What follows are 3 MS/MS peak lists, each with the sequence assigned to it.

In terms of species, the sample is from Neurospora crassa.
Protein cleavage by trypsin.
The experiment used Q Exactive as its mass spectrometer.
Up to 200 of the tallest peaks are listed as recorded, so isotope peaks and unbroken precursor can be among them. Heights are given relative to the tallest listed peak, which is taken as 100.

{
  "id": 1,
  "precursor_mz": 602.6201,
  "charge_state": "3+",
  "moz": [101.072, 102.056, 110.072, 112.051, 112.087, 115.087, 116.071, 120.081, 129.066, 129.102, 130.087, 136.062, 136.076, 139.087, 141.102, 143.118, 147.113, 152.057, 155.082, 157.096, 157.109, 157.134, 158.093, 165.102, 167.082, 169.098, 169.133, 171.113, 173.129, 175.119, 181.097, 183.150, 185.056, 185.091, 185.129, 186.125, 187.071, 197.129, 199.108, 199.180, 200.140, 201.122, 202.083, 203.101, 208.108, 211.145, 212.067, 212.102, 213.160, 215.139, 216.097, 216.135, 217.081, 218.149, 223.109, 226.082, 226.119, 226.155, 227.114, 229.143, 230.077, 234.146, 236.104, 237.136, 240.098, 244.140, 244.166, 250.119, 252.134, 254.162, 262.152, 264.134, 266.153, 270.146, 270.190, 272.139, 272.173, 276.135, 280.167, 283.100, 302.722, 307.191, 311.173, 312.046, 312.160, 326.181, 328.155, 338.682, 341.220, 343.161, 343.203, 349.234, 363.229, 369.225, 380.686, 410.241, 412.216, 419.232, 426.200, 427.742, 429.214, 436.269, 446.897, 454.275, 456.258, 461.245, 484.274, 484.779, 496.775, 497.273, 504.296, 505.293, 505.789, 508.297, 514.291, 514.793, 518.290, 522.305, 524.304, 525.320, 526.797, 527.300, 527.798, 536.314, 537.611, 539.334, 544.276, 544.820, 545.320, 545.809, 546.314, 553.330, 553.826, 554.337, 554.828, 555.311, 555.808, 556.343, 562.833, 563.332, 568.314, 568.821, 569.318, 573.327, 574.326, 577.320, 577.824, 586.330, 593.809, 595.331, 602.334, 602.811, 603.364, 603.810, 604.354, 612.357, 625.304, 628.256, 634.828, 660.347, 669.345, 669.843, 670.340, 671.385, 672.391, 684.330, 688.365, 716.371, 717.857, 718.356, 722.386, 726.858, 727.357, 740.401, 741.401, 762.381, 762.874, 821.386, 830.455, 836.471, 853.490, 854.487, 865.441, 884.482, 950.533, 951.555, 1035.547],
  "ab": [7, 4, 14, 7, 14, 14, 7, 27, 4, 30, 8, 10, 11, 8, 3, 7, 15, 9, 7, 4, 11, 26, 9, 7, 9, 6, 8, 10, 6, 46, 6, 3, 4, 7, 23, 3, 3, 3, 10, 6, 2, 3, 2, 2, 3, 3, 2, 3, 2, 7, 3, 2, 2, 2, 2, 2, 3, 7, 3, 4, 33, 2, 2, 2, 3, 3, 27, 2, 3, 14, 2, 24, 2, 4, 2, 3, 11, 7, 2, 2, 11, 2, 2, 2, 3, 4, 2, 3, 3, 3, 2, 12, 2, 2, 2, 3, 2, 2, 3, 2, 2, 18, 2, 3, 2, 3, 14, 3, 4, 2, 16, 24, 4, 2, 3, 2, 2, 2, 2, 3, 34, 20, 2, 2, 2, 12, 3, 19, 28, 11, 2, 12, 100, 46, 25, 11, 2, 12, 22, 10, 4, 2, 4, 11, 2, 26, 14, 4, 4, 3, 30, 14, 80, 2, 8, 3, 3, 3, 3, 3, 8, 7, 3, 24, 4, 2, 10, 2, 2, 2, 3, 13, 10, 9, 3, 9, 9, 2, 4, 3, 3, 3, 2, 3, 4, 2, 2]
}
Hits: {"LAADS[Phospho]DTPTELSPRPR": 0.85, "LAADSDT[Phospho]PTELSPRPR": 0.10}
Too few site-determining ions to place the modification firmly.
Share of listed intensity explained: 22%; Order not shown by the fragments: L1-A2, A3-S5, P8-T9, P13-R14
Explained peaks (first sequence): 175.119 y1+; 272.173 y2+; 525.320 y4+; 612.357 y5+; 363.229 y6++; 854.487 y7+; 427.742 y7++; 526.797 y9++; 577.320 y10++; 634.828 y11++; 185.129 b2+; 157.109 y1-H2O+; 158.093 y1-NH3+; 254.162 y2-H2O+; 508.297 y4-NH3+; 595.331 y5-NH3+; 836.471 y7-H2O+; 419.232 y7-NH3++; 1035.547 y9-NH3+; 518.290 y9-NH3++; 568.314 y10-H2O++; 669.345 y12-H3PO4++; 726.858 y13-H3PO4++; 762.381 y14-H3PO4++; 157.134 a2+; 102.056 E immonium; 112.087 R-NH3 immonium; 527.300 y9++ 13C; 527.798 y9++ 13C2; 568.821 y10-H2O++ 13C; 577.824 y10++ 13C; 669.843 y12-H3PO4++ 13C; 670.340 y12-H3PO4++ 13C2; 727.357 y13-H3PO4++ 13C

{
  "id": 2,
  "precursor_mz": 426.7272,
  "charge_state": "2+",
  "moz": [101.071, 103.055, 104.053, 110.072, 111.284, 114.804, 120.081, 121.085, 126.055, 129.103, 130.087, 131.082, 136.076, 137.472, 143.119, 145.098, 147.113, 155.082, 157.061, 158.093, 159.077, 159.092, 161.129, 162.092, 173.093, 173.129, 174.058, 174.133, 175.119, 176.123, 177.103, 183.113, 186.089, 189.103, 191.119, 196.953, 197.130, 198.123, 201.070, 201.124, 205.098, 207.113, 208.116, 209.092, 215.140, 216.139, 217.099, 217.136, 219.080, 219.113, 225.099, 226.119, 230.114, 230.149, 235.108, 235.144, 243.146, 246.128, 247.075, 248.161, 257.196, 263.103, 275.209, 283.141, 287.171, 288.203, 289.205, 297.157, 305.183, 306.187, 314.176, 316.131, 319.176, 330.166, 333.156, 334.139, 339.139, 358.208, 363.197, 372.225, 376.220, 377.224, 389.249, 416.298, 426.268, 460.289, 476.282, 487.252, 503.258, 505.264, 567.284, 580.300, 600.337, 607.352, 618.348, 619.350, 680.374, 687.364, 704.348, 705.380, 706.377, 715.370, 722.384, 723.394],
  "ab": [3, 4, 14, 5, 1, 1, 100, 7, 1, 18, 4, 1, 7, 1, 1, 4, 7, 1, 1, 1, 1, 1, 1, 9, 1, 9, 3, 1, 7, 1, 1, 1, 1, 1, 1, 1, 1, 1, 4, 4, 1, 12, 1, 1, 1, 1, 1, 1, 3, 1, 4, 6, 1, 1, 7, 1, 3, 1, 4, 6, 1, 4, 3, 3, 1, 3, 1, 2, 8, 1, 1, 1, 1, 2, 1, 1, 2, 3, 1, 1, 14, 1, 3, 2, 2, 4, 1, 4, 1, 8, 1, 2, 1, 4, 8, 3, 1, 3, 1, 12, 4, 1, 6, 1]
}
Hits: {"FSLEAGTK": 0.99}
Share of listed intensity explained: 62%; Order not shown by the fragments: none
Explained peaks: 147.113 y1+; 248.161 y2+; 305.183 y3+; 376.220 y4+; 505.264 y5+; 618.348 y6+; 705.380 y7+; 235.108 b2+; 129.103 y1-H2O+; 130.087 y1-NH3+; 230.149 y2-H2O+; 287.171 y3-H2O+; 358.208 y4-H2O+; 487.252 y5-H2O+; 600.337 y6-H2O+; 687.364 y7-H2O+; 217.099 b2-H2O+; 207.113 a2+; 131.082 internal GT-CO; 159.077 internal GT; 173.129 internal SL-CO; 183.113 internal SL-H2O; 201.124 internal SL; 230.114 internal AGT; 330.166 internal SLE; 120.081 F immonium; 121.085 F immonium 13C; 174.133 internal SL-CO 13C; 208.116 a2+ 13C; 306.187 y3+ 13C; 377.224 y4+ 13C; 619.350 y6+ 13C; 706.377 y7+ 13C

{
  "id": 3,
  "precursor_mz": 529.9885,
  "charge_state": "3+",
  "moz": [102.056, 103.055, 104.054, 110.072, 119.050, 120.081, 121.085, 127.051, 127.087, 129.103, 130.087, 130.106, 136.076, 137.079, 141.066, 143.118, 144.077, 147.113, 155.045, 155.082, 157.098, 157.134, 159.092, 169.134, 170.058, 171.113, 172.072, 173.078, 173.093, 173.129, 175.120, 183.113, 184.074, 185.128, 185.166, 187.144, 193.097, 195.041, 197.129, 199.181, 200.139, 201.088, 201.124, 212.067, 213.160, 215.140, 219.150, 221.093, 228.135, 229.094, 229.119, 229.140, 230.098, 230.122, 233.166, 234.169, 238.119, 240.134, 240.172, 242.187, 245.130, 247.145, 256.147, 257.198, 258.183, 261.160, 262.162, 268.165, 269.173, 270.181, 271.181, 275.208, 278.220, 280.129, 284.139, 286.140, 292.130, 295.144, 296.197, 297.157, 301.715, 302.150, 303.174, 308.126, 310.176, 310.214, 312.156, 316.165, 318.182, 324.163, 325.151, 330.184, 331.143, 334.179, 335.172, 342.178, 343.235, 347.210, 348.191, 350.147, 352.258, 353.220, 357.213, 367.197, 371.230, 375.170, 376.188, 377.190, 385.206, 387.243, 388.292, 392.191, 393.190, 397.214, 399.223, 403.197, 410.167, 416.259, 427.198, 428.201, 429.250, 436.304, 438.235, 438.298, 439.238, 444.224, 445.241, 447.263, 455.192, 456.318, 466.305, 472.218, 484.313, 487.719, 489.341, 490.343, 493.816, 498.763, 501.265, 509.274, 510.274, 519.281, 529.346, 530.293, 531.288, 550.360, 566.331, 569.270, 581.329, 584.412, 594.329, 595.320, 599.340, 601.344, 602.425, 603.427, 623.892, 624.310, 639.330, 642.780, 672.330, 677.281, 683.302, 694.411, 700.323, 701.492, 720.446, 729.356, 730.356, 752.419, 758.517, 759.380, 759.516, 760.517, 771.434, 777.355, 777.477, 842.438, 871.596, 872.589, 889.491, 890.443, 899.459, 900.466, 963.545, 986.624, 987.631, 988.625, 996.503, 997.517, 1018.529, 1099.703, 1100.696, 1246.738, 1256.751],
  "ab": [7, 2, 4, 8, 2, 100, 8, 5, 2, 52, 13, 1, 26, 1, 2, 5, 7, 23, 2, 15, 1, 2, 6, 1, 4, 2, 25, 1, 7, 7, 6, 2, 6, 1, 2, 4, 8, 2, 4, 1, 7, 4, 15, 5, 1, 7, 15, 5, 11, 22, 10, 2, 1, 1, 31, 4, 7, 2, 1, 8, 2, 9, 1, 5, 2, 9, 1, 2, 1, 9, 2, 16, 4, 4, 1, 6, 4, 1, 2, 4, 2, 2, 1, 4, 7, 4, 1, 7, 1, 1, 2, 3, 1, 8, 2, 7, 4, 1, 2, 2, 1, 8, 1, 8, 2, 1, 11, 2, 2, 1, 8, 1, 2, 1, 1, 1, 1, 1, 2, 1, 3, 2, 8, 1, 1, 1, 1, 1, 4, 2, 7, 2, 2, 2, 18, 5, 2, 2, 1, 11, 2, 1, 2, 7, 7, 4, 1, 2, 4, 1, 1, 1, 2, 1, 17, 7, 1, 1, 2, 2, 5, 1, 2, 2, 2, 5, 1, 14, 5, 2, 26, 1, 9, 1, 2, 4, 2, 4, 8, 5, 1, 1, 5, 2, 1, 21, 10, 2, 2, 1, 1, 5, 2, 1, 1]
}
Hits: {"NGGLFIDLGVLTLKK": 0.99}
Share of listed intensity explained: 48%; Order not shown by the fragments: N1-G2
Explained peaks: 147.113 y1+; 275.208 y2+; 388.292 y3+; 489.341 y4+; 602.425 y5+; 301.715 y5++; 701.492 y6+; 758.517 y7+; 871.596 y8+; 436.304 y8++; 986.624 y9+; 493.816 y9++; 1099.703 y10+; 550.360 y10++; 623.892 y11++; 172.072 b2+; 229.094 b3+; 342.178 b4+; 129.103 y1-H2O+; 130.087 y1-NH3+; 257.198 y2-H2O+; 258.183 y2-NH3+; 584.412 y5-H2O+; 155.045 b2-NH3+; 212.067 b3-NH3+; 324.163 b4-H2O+; 325.151 b4-NH3+; 472.218 b5-NH3+; 700.323 b7-NH3+; 144.077 a2+; 228.135 internal GGL; 270.181 internal LGV; 286.140 internal DLG; 318.182 internal GLF; 343.235 internal TLK; 371.230 internal GVLT; 376.188 internal FID; 385.206 internal DLGV; 399.223 internal IDLG; 456.318 internal LTLK; 120.081 F immonium; 121.085 F immonium 13C; 130.106 y1-H2O+ 13C; 229.140 internal GGL 13C; 230.098 b3+ 13C; 377.190 internal FID 13C; 490.343 y4+ 13C; 603.427 y5+ 13C; 759.516 y7+ 13C; 760.517 y7+ 13C2; 987.631 y9+ 13C